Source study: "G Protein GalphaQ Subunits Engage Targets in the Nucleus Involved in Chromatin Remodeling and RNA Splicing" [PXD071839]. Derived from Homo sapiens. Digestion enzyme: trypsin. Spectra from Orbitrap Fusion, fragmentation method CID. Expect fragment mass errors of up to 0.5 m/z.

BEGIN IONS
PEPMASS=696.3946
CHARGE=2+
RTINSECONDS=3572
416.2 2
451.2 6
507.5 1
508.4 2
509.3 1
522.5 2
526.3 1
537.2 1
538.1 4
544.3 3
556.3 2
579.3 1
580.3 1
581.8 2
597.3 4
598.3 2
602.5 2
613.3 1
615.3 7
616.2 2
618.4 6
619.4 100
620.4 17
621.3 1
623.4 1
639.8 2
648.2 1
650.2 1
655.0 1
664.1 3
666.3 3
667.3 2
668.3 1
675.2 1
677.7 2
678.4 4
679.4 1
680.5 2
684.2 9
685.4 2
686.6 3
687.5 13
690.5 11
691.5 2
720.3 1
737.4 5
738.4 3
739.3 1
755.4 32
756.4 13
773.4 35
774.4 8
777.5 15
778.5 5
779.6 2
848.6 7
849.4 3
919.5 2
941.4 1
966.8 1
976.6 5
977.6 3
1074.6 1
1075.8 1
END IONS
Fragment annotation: y2 522.5, y3 619.4, y4 690.5, y5 777.5, y6 848.6, y8 976.6, b4 416.2, b6 544.3, b7 615.3, b9 773.4, b7-H2O 597.3, b8-H2O 684.2, b9-H2O 755.4, precursor-H2O++ 687.5, b7 isotope 616.2, y3 isotope 620.4, y4 isotope 691.5, b9 isotope 774.4, y5 isotope 778.5, y6 isotope 849.4, y8 isotope 977.6
Peptide: TSQVGAASAPAK(tmtpro) [99%]
Chemical formula: C53[13C]7H103N15[15N]2O20
Calculated monoisotopic mass: 1390.7741 Da
Precursor error: +0.4 ppm
Share of listed intensity explained: 75%
Backbone bonds with an ion: 6 of 11
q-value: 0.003
From protein: Treacle protein (TCOF1, Q13428)
Stretches of unproven order: T1-V4, G5-A6, A11-K12